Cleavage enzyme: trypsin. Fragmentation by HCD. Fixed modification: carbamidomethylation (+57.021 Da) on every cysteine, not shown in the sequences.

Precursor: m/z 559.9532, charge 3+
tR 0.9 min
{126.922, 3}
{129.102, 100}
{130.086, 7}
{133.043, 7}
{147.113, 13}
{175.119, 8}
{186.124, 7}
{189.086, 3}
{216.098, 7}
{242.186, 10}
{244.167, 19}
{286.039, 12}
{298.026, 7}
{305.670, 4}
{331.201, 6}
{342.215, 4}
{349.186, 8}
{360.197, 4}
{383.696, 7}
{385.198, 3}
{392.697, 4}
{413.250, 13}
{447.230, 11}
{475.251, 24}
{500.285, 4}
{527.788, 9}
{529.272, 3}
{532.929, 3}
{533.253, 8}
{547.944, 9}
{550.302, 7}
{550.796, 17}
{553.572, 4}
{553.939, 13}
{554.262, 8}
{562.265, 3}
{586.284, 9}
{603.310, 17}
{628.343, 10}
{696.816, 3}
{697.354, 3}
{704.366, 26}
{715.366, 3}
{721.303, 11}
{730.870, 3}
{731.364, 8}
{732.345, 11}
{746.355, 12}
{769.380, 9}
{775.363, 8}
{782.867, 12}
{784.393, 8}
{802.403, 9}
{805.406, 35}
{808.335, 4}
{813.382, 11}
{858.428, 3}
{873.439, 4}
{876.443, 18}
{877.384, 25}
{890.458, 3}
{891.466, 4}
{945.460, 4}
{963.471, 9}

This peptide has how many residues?
A total of 17 residues.

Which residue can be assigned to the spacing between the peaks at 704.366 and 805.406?
The residue matching the gap of 101.040 is threonine (T), residue mass 101.048.

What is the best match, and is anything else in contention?
1) KNVASQSSATTQGSSPK | secure

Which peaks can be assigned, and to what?
129.102 y1-H2O
130.086 y1-NH3
147.113 y1
216.098 int(SQ)
244.167 y2
305.670 b6-H2O++
331.201 y3
342.215 b3
349.186 b7-H2O++
392.697 b8-H2O++
413.250 b4
475.251 y5
500.285 b5
529.272 b11-H2O++
553.939 p-H2O+++
586.284 y6-NH3
603.310 y6
628.343 b6
697.354 b7-H2O
704.366 y7
715.366 b7
775.363 y16++
784.393 b8-H2O
802.403 b8
805.406 y8
858.428 y9-H2O
873.439 b9
876.443 y9
945.460 y10-H2O
963.471 y10

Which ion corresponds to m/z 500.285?
m/z 500.285 is identified as b5, representing the first 5 residues (KNVAS), charge 1+.

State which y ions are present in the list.
y1, y2, y3, y5, y6, y7, y8, y9, y10 and y16.

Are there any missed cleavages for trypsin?
1, C-terminal to K1.